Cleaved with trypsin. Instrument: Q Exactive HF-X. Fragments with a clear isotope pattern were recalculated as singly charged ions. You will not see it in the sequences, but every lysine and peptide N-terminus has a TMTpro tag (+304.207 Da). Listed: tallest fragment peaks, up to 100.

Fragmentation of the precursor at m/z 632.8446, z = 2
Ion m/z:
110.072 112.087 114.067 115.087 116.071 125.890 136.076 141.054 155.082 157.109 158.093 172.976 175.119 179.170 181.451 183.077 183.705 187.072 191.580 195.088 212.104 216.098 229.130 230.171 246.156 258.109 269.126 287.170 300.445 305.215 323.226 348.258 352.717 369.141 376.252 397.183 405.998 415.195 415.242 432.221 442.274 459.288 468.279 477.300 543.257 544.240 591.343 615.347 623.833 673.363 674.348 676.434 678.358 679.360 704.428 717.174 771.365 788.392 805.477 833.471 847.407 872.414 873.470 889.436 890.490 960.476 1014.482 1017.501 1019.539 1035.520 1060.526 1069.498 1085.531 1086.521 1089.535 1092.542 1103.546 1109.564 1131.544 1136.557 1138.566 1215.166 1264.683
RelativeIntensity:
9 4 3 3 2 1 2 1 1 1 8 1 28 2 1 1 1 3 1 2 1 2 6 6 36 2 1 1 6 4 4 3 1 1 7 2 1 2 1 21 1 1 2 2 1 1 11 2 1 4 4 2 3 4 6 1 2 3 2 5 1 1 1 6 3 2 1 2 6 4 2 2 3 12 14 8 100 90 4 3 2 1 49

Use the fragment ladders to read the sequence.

A precursor at m/z 632.8446 with charge 2+ means a neutral mass of 1263.675 Da.

y ladder, read from the C-terminal end, beginning with water plus a proton (19.018):
y1 175.119: +156.101 = R
y2 246.156: +71.037 = A
y(n) 432.221: +186.065 = possibly W, or A + D, or E + G
y(n) 674.348: +242.127 = possibly E + L/I
y(n) 788.392: +114.044 = N
y(n) 889.436: +101.044 = T
From the last y ion to the whole peptide (MH+): 375.25 = A with the terminal +304.21

b ladder, read from the N-terminal end, beginning with a proton (1.007):
b1 376.252: +375.245 = A with the terminal +304.21
b2 477.300: +101.048 = T
b3 591.343: +114.043 = N
b4 704.428: +113.085 = L/I
b5 833.471: +129.043 = maybe E
b6 890.490: +57.019 = G
b7 1019.539: +129.049 = E
End of the b ladder to MH+ - H2O: 227.13 = possibly A + R, or L/I + N, or Q + V

These singly charged ions give only part of the sequence: ATNL[129.043 Da]GEAR. Any L could be I.

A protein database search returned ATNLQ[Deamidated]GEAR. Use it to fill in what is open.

The gap of 129.043 is Q[Deamidated], calculated 129.043.
The whole peptide comes to 1263.674 Da, against 1263.675 measured.

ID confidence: 99%
Interpreted peaks: 112.09: R-NH3 immonium, 157.11: y1-H2O, 158.09: y1-NH3, 175.12: y1, 229.13: y2-NH3, 246.16: y2, 258.11: int(GEA), 305.22: intact tag, 348.26: a1, 376.25: b1, 415.20: y4-NH3, 432.22: y4, 459.29: b2-H2O, 477.30: b2, 543.26: y5-H2O, 544.24: y5-NH3, 591.34: b3, 674.35: y6, 676.43: a4, 704.43: b4, 771.37: y7-NH3, 788.39: y7, 805.48: a5, 833.47: b5, 872.41: y8-NH3, 873.47: b6-NH3, 889.44: y8, 890.49: b6, 1019.54: b7, 1264.68: p